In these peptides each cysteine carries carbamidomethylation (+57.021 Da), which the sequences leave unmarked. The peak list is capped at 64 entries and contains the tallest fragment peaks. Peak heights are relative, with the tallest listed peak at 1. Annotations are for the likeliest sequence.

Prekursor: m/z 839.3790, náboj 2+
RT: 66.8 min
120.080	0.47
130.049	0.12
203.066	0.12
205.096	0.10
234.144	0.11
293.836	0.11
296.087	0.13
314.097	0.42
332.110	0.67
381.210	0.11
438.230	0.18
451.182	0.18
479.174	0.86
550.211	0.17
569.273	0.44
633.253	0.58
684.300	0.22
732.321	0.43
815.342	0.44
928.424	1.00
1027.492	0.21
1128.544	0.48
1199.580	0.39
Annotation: y8 (928.424), b4 (479.174), b3 (332.110), b6-H2O (633.253), y10 (1128.544), immonium F (120.080), y7 (815.342), y5 (569.273), b7-H2O (732.321), b3-H2O (314.097), y11 (1199.580), y6 (684.300), y9 (1027.492), y4 (438.230), a4 (451.182), b5 (550.211), b1 (130.049), internal-SD (203.066), y3 (381.210), y2 (234.144), internal-GF (205.096)
Putative peptide: [Acetyl]-SSDFATVLMDMGFSK (0.99)
From protein: UBX domain-containing protein 1 (NEZAVI_LOCUS13308, A0A9P0HNM7) | Taxon: Nezara viridula | Neutral mass: 1676.743 Da

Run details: The sample comes from Nezara viridula. Protease for the digest: trypsin. Instrument for these spectra: Q Exactive Plus.